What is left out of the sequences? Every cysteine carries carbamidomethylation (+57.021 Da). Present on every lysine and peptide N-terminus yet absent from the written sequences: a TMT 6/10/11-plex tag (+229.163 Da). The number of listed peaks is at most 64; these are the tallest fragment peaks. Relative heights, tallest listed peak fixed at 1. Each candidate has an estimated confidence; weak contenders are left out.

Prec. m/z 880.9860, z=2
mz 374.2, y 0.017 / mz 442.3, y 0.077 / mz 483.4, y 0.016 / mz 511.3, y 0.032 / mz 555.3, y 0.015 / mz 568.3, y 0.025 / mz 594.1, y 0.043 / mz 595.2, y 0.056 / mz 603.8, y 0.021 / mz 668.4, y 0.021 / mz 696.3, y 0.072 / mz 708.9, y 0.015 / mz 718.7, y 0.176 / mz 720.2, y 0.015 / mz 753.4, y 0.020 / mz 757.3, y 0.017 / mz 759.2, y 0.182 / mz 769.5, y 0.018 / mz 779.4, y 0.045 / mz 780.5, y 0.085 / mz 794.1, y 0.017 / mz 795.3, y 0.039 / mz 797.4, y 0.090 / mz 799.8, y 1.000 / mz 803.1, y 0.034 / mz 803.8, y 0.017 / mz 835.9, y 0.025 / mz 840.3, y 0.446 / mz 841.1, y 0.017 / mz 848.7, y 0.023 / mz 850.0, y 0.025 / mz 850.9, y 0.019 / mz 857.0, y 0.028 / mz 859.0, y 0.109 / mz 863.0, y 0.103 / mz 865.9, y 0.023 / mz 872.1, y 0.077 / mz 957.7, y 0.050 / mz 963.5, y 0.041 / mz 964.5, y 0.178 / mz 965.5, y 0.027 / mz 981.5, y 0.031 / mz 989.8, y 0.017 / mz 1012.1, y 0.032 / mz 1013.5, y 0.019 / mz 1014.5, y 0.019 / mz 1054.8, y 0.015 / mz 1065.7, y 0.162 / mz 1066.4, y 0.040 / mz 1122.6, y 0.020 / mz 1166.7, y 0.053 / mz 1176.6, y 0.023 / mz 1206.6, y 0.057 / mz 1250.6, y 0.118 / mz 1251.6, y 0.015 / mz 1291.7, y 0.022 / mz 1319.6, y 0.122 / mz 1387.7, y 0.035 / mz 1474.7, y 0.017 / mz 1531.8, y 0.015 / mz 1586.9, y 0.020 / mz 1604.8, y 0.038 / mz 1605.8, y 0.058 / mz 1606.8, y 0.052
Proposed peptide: GSHGQTPSPGALPLGR
Estimated probability: 99%
PTMs: only the fixed ones
Monoisotopic mass: 1759.9532 Da
Precursor mass error: +2.4 ppm
Share of listed intensity explained: 33%
Cleavages seen: 9 of 15
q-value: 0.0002
Organism: Homo sapiens
Peak annotations:
442.3,y4
555.3,y5
780.5,y8
964.5,y10
1065.7,y11
1250.6,y13
1387.7,y14
374.2,b2
511.3,b3
568.3,b4
696.3,b5
797.4,b6
981.5,b8
1206.6,b11
603.8,b11²⁺
1319.6,b12
1586.9,b15
1176.6,y12-NH3
779.4,b6-H2O
963.5,b8-H2O
668.4,a5
1291.7,a12
872.1,parent-H2O²⁺
965.5,y10+i
1251.6,y13+i

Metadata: Species: Homo sapiens. Digest: trypsin. Mass spectrometer: Orbitrap Fusion. Fragmentation method: CID. Fragments were measured at unit resolution, so match them within 0.5 m/z.